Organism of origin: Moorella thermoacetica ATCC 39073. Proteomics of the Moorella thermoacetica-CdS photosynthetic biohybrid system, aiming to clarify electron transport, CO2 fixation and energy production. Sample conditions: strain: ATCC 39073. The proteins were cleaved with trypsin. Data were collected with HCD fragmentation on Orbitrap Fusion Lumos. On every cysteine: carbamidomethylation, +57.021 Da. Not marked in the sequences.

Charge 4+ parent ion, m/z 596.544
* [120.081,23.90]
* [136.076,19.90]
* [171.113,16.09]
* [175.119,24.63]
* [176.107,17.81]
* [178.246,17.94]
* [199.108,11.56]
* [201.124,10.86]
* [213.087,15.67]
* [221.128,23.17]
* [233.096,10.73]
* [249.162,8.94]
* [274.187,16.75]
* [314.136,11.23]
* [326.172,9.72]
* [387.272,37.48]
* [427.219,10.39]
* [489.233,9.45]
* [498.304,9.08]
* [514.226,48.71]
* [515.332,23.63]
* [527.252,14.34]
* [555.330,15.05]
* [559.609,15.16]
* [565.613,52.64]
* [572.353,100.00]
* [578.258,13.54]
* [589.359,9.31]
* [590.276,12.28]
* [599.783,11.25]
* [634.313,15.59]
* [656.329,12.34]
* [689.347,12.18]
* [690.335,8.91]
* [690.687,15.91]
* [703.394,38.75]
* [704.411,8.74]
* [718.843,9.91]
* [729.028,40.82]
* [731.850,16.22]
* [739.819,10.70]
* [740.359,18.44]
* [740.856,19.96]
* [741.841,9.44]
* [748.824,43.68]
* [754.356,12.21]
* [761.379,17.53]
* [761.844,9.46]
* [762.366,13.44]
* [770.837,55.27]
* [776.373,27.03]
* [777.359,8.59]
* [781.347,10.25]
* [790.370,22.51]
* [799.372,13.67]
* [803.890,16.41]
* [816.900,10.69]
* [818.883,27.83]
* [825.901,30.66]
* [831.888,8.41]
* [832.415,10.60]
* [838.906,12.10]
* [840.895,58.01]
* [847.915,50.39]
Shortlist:
1. TPDLYVPGTQLVGTAEMGQLVR with a calcium ion in place of two protons (+37.947 Da); the site is not settled	strong, 90%
Neutral mass: 2382.147 Da
Peak labels:
ion	m/z
imm(Y)	136.076
a2	171.113
y1	175.119
b2	199.108
y2	274.187
b3	314.136
int. PDL	326.172
y3	387.272
b4	427.219
int. PDLY	489.233
y4-NH3	498.304
y4	515.332
y5-NH3	555.330
y5	572.353
b5	590.276
y11^2+	599.783
y12^2+	656.329
b6	689.347
y6	703.394
y14-NH3^2+	762.366
y16-H2O^2+	838.906
y16^2+	847.915